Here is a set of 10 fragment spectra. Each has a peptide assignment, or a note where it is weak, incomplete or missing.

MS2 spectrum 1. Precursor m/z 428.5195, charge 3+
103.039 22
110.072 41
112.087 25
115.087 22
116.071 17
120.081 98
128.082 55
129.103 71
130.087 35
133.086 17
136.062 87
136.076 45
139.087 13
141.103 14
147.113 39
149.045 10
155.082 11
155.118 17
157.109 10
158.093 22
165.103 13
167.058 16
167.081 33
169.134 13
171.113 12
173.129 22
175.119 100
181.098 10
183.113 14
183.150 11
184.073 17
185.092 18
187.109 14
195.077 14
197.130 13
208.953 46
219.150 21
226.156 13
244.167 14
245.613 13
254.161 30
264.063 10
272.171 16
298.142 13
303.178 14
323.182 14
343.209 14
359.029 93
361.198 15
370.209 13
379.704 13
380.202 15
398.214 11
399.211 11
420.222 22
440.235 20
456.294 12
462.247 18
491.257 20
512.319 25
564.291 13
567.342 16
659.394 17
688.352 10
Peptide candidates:
1. T[Phospho]PTTDTFHQR [95%]
Explained intensity: 23%; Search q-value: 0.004; Precursor neutral mass: 1282.537 Da; Order not fixed by the main ion series: T1-D5, T6-F7
Identified fragments: 110.072 (imm H) | 112.087 (imm R-NH3) | 120.081 (imm F) | 157.109 (y1-H2O) | 158.093 (y1-NH3) | 175.119 (y1) | 181.098 (b2-H3PO4) | 303.178 (y2) | 440.235 (y3) | 688.352 (y5)

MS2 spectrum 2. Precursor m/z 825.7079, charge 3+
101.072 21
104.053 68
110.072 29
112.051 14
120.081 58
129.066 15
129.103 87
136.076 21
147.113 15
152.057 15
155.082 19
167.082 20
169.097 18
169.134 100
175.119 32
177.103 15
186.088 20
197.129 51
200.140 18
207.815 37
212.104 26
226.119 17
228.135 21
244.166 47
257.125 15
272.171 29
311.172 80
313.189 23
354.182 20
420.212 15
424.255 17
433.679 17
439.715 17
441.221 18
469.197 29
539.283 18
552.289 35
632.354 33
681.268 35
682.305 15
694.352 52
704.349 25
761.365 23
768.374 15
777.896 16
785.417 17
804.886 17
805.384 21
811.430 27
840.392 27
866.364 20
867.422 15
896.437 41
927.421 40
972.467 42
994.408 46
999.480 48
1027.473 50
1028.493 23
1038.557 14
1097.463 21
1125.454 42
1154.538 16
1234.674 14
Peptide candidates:
1. RQS[Phospho]SAAGQAGMPVNLSGTGLTS[Phospho]PK [50%]
2. RQSS[Phospho]AAGQAGMPVNLSGTGLTS[Phospho]PK [40%]
The fragments leave the site open.
Precursor neutral mass: 2474.102 Da
Identified fragments, taking the likeliest candidate: 101.072 (imm Q) | 104.053 (imm M) | 129.103 (y1-H2O) | 147.113 (y1) | 244.166 (y2) | 257.125 (internal AGQ) | 311.172 (internal PVN) | 313.189 (y3-H3PO4) | 354.182 (b3-H3PO4) | 420.212 (b9-H3PO4++) | 424.255 (internal PVNL) | 433.679 (b8++) | 441.221 (b4-H3PO4) | 469.197 (b9++) | 681.268 (b6) | 682.305 (y6) | 761.365 (y15-NH3++) | 768.374 (b8-H3PO4) | 805.384 (y16++) | 840.392 (y8) | 866.364 (b8) | 896.437 (b10-H3PO4) | 927.421 (y9) | 994.408 (b10) | 1027.473 (b11-H3PO4) | 1125.454 (b11) | 1154.538 (y11)

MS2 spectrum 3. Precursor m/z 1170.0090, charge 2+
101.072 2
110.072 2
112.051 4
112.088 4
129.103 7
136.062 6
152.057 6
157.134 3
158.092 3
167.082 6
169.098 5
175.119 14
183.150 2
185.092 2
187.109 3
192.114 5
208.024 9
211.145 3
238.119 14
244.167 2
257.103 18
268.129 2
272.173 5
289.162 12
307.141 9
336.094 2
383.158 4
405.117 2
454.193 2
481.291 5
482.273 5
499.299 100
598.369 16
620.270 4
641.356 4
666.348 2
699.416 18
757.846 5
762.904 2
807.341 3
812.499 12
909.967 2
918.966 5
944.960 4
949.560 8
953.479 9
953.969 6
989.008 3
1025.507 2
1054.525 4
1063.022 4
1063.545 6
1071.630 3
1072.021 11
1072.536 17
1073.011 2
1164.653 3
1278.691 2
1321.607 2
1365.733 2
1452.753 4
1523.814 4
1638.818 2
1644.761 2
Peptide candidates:
1. S[Phospho]PAS[Phospho]PTDASSNTNHLTVPIGGR [98%]
Explained intensity: 58%; Precursor neutral mass: 2338.003 Da; Order not fixed by the main ion series: S1-A3, P5-T6, D7-A8, T12-N13, P18-I19
Identified fragments: 110.072 (imm H) | 112.088 (imm R-NH3) | 158.092 (y1-NH3) | 167.082 (b2-H3PO4) | 169.098 (internal PA) | 175.119 (y1) | 183.150 (internal PI-CO) | 211.145 (internal PI) | 238.119 (b3-H3PO4) | 289.162 (y3) | 336.094 (b3) | 405.117 (b4-H3PO4) | 482.273 (y5-NH3) | 499.299 (y5) | 598.369 (y6) | 699.416 (y7) | 812.499 (y8) | 909.967 (y18-H2O++) | 918.966 (y18++) | 949.560 (y9) | 953.479 (y19-H3PO4++) | 1164.653 (y11) | 1278.691 (y12) | 1365.733 (y13) | 1452.753 (y14) | 1638.818 (y16)

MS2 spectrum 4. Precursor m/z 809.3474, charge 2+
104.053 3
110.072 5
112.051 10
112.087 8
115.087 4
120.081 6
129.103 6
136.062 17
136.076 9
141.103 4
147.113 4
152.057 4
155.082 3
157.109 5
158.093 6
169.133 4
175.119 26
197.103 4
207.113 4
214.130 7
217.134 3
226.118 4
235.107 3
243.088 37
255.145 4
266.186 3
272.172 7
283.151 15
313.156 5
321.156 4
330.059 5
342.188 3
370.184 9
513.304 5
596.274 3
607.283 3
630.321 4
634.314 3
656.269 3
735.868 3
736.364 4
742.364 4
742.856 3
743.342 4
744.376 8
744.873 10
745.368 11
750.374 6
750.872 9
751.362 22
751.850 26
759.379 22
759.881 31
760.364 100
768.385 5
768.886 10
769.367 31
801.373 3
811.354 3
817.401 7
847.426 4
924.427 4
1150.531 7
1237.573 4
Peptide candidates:
1. RGS[Phospho]SPELGGNNMYR [80%]
2. RGSS[Phospho]PELGGNNMYR [10%]
The fragments leave the site open.
Precursor neutral mass: 1616.680 Da
Identified fragments, taking the likeliest candidate: 104.053 (imm M) | 112.087 (imm R-NH3) | 136.076 (imm Y) | 157.109 (y1-H2O) | 158.093 (y1-NH3) | 175.119 (y1) | 197.103 (b2-NH3) | 214.130 (b2) | 283.151 (b3-H3PO4) | 321.156 (y2-NH3) | 370.184 (b4-H3PO4) | 596.274 (b6-H3PO4) | 760.364 (prec-H3PO4++) | 811.354 (y7) | 924.427 (y8) | 1150.531 (y10) | 1237.573 (y11)

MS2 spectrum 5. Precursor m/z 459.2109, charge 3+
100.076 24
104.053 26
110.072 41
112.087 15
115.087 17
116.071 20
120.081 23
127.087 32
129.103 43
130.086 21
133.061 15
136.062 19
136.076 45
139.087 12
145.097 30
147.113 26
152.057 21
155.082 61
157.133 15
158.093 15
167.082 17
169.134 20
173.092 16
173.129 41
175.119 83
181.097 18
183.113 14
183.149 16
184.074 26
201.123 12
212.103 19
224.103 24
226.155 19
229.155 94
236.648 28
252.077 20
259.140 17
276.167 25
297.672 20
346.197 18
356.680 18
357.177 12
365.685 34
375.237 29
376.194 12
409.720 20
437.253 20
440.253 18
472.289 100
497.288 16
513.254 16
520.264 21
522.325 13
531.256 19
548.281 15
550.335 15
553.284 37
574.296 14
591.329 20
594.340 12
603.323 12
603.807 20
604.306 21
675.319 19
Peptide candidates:
1. ATNRYS[Phospho]MPVTR [98%]
Explained intensity: 37%; Precursor neutral mass: 1374.611 Da; Order not fixed by the main ion series: A1-T2, N3-S6
Identified fragments: 104.053 (imm M) | 112.087 (imm R-NH3) | 136.076 (imm Y) | 145.097 (a2) | 155.082 (b2-H2O) | 158.093 (y1-NH3) | 173.092 (b2) | 175.119 (y1) | 236.648 (y4++) | 259.140 (a3) | 276.167 (y2) | 375.237 (y3) | 472.289 (y4) | 553.284 (y9-H3PO4++) | 603.323 (y5) | 603.807 (y10-H3PO4++) | 604.306 (y10-H3PO4++ iso1) | 675.319 (b6-H3PO4)

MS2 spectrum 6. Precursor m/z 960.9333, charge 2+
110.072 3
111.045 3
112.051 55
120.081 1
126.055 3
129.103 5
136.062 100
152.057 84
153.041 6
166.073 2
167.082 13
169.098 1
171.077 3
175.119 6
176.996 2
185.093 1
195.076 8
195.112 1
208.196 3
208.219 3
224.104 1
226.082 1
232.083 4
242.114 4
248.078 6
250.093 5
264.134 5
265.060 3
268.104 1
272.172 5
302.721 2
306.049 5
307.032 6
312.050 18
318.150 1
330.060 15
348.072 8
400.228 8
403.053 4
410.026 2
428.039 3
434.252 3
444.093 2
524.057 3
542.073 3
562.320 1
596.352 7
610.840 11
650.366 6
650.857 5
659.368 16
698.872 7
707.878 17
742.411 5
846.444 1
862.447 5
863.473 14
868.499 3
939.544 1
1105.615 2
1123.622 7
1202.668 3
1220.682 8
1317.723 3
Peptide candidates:
1. S[Phospho]TAPS[Phospho]PPPSAGSKPVPQR [85%]
2. ST[Phospho]APS[Phospho]PPPSAGSKPVPQR [15%]
The fragments leave the site open.
Explained intensity: 18%; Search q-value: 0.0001; Precursor neutral mass: 1919.852 Da; Order not fixed by the main ion series: S1-S5, P8-S9, G11-K13, P14-V15, P16-Q17
Identified fragments, taking the likeliest candidate: 171.077 (b2-H3PO4) | 175.119 (y1) | 242.114 (b3-H3PO4) | 400.228 (y3) | 562.320 (y11++) | 596.352 (y5) | 610.840 (y12++) | 650.366 (y13-H2O++) | 650.857 (y13-NH3++) | 659.368 (y13++) | 742.411 (y15-H3PO4++) | 868.499 (y8) | 939.544 (y9) | 1105.615 (y11-H2O) | 1123.622 (y11) | 1202.668 (y12-H2O) | 1220.682 (y12) | 1317.723 (y13)

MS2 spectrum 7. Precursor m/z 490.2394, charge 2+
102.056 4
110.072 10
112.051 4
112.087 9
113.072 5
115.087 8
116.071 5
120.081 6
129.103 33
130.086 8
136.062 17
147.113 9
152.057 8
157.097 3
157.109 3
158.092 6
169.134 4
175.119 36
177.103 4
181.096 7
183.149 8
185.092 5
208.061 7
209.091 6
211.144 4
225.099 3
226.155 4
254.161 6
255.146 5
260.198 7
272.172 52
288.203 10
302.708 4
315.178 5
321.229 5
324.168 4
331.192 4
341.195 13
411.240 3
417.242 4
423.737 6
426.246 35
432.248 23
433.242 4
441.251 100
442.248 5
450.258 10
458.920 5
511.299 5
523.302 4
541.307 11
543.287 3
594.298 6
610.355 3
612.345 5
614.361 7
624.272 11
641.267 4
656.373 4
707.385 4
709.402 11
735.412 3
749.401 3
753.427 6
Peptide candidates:
1. PSRPSS[Phospho]LR [55%]
2. PSRPS[Phospho]SLR [40%]
The fragments leave the site open.
Precursor neutral mass: 978.464 Da
Identified fragments, taking the likeliest candidate: 112.087 (imm R-NH3) | 157.097 (a2) | 157.109 (y1-H2O) | 158.092 (y1-NH3) | 175.119 (y1) | 185.092 (b2) | 288.203 (y2) | 324.168 (b3-NH3) | 341.195 (b3) | 441.251 (prec-H3PO4++) | 541.307 (y5-H3PO4) | 594.298 (b6-H3PO4) | 707.385 (b7-H3PO4)

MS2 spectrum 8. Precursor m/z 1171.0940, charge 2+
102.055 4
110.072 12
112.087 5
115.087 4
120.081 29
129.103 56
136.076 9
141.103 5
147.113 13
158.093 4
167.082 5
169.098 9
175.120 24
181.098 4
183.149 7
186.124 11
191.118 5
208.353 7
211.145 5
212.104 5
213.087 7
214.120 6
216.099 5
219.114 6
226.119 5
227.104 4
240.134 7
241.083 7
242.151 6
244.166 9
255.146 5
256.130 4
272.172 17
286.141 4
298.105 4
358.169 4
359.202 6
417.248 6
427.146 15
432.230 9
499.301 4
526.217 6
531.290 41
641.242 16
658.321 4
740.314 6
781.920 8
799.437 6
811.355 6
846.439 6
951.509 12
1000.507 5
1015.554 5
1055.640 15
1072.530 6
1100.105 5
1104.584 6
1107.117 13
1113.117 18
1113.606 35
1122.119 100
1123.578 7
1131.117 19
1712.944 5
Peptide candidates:
1. NVKPIEPIPRPSS[Phospho]VTDATSPR [50%]
2. NVKPIEPIPRPS[Phospho]SVTDATSPR [35%]
3. NVKPIEPIPRPSSVT[Phospho]DATSPR [5%]
The fragments leave the site open.
Precursor neutral mass: 2340.173 Da
Identified fragments, taking the likeliest candidate: 102.055 (imm E) | 112.087 (imm R-NH3) | 158.093 (y1-NH3) | 175.120 (y1) | 186.124 (a2) | 214.120 (b2) | 255.146 (y2-NH3) | 272.172 (y2) | 286.141 (internal TSP) | 359.202 (y3) | 531.290 (y5) | 781.920 (y15-H3PO4++) | 846.439 (y8) | 951.509 (y18-H3PO4++) | 1000.507 (y18++) | 1015.554 (y19-H3PO4++) | 1122.119 (prec-H3PO4++) | 1712.944 (b16-H3PO4)

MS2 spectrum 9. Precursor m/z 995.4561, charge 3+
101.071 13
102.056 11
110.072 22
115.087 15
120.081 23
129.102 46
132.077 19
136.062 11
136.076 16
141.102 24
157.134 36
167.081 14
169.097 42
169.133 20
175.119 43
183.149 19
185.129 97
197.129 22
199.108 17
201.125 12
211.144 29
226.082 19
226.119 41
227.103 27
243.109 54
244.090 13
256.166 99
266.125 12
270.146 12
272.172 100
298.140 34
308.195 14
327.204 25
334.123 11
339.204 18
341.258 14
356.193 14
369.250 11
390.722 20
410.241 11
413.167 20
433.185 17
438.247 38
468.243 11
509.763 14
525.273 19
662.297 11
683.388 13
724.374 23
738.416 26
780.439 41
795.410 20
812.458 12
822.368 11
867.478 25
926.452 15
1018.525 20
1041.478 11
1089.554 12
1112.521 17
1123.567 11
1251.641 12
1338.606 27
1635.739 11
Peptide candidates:
1. LAALATADHQMKPAEPEADMAAQSPS[Phospho]PR [95%]
Explained intensity: 47%; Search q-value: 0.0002; Precursor neutral mass: 2983.346 Da; Order not fixed by the main ion series: L1-A2, A5-M11, K12-S26
Identified fragments: 101.071 (imm Q) | 102.056 (imm E) | 110.072 (imm H) | 157.134 (a2) | 175.119 (y1) | 185.129 (b2) | 256.166 (b3) | 272.172 (y2) | 298.140 (internal PAE) | 327.204 (internal AALA) | 341.258 (a4) | 369.250 (b4) | 413.167 (internal PEAD) | 438.247 (y4-H3PO4) | 525.273 (y5-H3PO4) | 724.374 (y7-H3PO4) | 795.410 (y8-H3PO4) | 926.452 (y9-H3PO4) | 1041.478 (y10-H3PO4) | 1112.521 (y11-H3PO4) | 1123.567 (b11) | 1338.606 (y13-H3PO4) | 1635.739 (y16-H3PO4)

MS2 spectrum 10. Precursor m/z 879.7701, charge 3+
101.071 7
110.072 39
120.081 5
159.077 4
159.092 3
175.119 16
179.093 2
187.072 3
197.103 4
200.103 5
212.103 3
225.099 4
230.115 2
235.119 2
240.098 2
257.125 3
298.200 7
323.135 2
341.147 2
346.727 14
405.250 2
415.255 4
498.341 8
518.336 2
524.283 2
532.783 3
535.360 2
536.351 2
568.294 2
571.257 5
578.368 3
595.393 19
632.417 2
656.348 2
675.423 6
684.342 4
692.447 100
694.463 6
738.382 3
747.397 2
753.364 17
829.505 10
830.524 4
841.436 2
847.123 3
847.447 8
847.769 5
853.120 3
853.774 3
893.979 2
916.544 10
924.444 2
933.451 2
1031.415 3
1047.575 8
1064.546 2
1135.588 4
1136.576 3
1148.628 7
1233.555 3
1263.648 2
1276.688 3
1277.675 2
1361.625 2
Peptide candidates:
1. DANGGRIS[Phospho]PTLAQQTMSHPPPLLR [98%]
Explained intensity: 84%; Precursor neutral mass: 2636.288 Da; Order not fixed by the main ion series: D1-A2, N3-R6, P9-L11, P21-L23
Identified fragments: 101.071 (imm Q) | 110.072 (imm H) | 159.077 (a2) | 175.119 (y1) | 187.072 (b2) | 197.103 (internal SH-CO) | 200.103 (internal AQ) | 212.103 (internal QT-H2O) | 225.099 (internal SH) | 230.115 (internal QT) | 235.119 (internal HP) | 257.125 (internal QQ) | 298.200 (y5++) | 346.727 (y6++) | 405.250 (internal PPPL) | 415.255 (y7++) | 498.341 (y4) | 518.336 (internal PPPLL) | 532.783 (b11-H3PO4++) | 568.294 (b12-H3PO4++) | 571.257 (b6) | 578.368 (y5-NH3) | 595.393 (y5) | 656.348 (a7) | 675.423 (y6-NH3) | 684.342 (b7) | 692.447 (y6) | 738.382 (y13++) | 753.364 (b8-H3PO4) | 829.505 (y7) | 847.123 (prec-H3PO4+++) | 893.979 (y16++) | 916.544 (y8) | 924.444 (b18-H3PO4++) | 1031.415 (b10-H2O) | 1047.575 (y9) | 1064.546 (b11-H3PO4) | 1135.588 (b12-H3PO4) | 1148.628 (y10) | 1233.555 (b12) | 1263.648 (b13-H3PO4) | 1276.688 (y11) | 1361.625 (b13)

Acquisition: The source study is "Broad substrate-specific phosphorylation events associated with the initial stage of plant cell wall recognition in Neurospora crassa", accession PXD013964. Sample species: Neurospora crassa. The proteins underwent trypsin digestion. MS/MS acquired on Q Exactive.